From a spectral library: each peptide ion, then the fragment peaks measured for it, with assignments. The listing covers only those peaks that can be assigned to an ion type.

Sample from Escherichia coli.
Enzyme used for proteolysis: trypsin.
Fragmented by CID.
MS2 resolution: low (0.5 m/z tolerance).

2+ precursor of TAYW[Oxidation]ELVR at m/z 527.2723
[173.08,77] "b2"
[175.11,43] "y1"
[274.09,65] "y2"
[336.12,64] "b3"
[387.18,70] "y3"
[441.32,1000] "y6(2+)"
[516.27,183] "y4"
[517.40,73] "y4 M+1"
[518.38,345] "prec-H2O(2+)"
[538.11,36] "b4"
[667.12,37] "b5"
[718.27,282] "y5"
[719.24,65] "y5 M+1"
[762.27,34] "b6-H2O"
[780.20,53] "b6"
[861.29,27] "b7-H2O"
[879.32,106] "b7"
[881.34,653] "y6"
[882.32,190] "y6 M+1"
Estimated confidence: strong